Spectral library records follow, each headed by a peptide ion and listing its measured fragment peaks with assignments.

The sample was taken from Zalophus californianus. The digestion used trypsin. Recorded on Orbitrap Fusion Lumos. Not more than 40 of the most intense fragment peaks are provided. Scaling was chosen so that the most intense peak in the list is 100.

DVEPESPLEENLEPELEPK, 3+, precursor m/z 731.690
175.1197 6
183.1500 14 int. PL-CO
187.1085 100 y3 2+
187.1449 11
199.1086 12 int. EP-CO
209.0927 6 int. EP-H2O
211.1452 8 int. PL
215.1037 35 b2
215.1401 8 int. LE-CO
226.1560 10 y2-H2O
227.1038 36 int. EP
243.1351 9 int. LE
244.1667 52 y2
254.1511 6
296.1260 7 int. PES-H2O
314.1363 23 int. PES
338.1366 11
340.1884 27 int. PLE
344.1470 9 b3
355.1997 17 y3-H2O
356.6997 10 y6 2+
385.2479 9
469.2314 43 int. PLEE
486.2950 10 y4
566.2554 7
583.2761 10 int. PLEEN
635.3027 7
653.3152 11 int. PESPLE
683.3853 10
696.3550 6 int. PLEENL
712.3894 80 y6
782.3604 11
823.4223 11 y7-H2O
825.4075 6
841.4319 18 y7
896.4019 9
954.5120 8 y8
1068.5562 6 y9
1197.5973 6 y10
1327.6498 6
Assignment confidence: near certain, 99%

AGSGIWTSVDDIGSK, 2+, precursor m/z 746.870
129.1026 21 y1-H2O
130.0866 8 y1-NH3
136.0761 36
143.1184 8
147.1132 18 y1
159.0923 17 Imm-W
175.1196 9
187.1083 7 int. SV
197.1290 11
201.1245 10
234.1457 11 y2
244.1666 28
255.1098 29 b4-H2O
258.1462 7 int. SGI
273.1210 25 b4
284.1622 9
287.1732 8
291.1678 25 y3
340.1986 20
341.1849 8
358.2104 50 a5
368.1952 10 b5-H2O
370.1449 14
386.2060 13 b5
404.2527 28 y4
518.2140 7
519.2800 15 y5
527.2648 7
544.2875 8 a6
572.2854 8 b6
633.3013 28
661.3887 12
718.3900 14
733.3759 14 y7
820.4083 50 y8
903.4385 7 y9-H2O
921.4548 68 y9
1036.5162 9
1089.5177 13 y10-H2O
1107.5353 100 y10
Assignment confidence: near certain, 99%

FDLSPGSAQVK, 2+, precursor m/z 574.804
110.0716 6
120.0811 43 Imm-F
129.1026 11 y1-H2O
130.0867 5 y1-NH3
136.0761 24
147.1133 11 y1
171.1498 10
173.1291 7 int. LS-CO
175.1196 6
199.1450 6
201.1243 13 int. LS
207.1137 5
217.0984 10
235.1088 24 a2
249.1608 4
263.1042 44 b2
298.1414 5 int. DLS-H2O
316.1522 6 int. DLS
330.1806 6
343.6970 24 y7 2+
374.2419 5 y3
376.1888 11 b3
441.2114 15 int. PGSAQ
445.2099 5 b4-H2O
445.2798 4 y4
463.2207 5 b4
532.3124 6 y5
540.2800 13 int. PGSAQV
566.3006 6
589.3328 14 y6
653.3730 5
686.3859 100 y7
713.4211 4
724.4110 6
773.4182 38 y8
834.4402 6
880.4969 6
886.5009 15 y9
951.5394 14
1001.5288 8 y10
Assignment confidence: near certain, 99%

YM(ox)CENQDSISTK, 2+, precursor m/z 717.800
129.1025 9 y1-H2O
130.0866 5 y1-NH3
136.0760 54 Imm-Y
147.1131 12 y1
175.1198 4
219.1137 17
223.0577 3 int. M(ox)C-CO
230.0820 100
243.1093 4 int. NQ
247.1087 11 b2-CH4SO
248.1614 11 y2
251.0529 4 int. M(ox)C
311.1075 21 b2
335.1942 37 y3
350.1188 5 b3-CH4SO
414.1185 8 b3
448.2784 8 y4
473.1902 4
501.2807 3
535.3114 20 y5
590.1933 3
650.3382 15 y6
654.3668 8
659.2151 3
685.8014 10 precursor-CH4SO 2+
761.3746 6 y7-NH3
778.3965 10 y7
779.4323 4
875.4180 4 y8-NH3
892.4432 21 y8
1003.4750 3 y9-H2O
1021.4847 14 y9
1078.5990 4
1088.4659 3
1106.4755 4 y10-H2O
1107.4707 7 y10-NH3
1124.4926 65 y10
1192.6437 5
1207.5311 7 y11-CH4SO
1271.5281 4 y11
Assignment confidence: near certain, 99%

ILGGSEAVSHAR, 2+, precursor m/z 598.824
110.0707 9 Imm-H
129.1017 27
136.0752 3
147.1124 6
175.1185 12 y1
197.1644 6
199.1800 45 a2
216.0976 5
227.1751 13 b2
243.1089 3
246.1554 5 y2
356.1934 4
375.1989 4
470.2459 14 y4
485.7386 16 y10 2+
525.7717 4
542.2800 16 y11 2+
545.7201 5
555.7695 7
569.3134 8 y5
590.8171 9
601.2934 34
640.3514 17 y6
714.3761 10
752.3932 6
769.3906 9 y7
793.3571 4
842.4349 8
856.4276 8 y8
913.4481 11 y9
939.4521 4
952.4572 4 y10-H2O
953.3978 13
956.4778 40
970.4688 100 y10
1069.5631 17
1080.5137 4
1083.5507 12 y11
1090.4470 5
1152.5479 7
Assignment confidence: near certain, 99%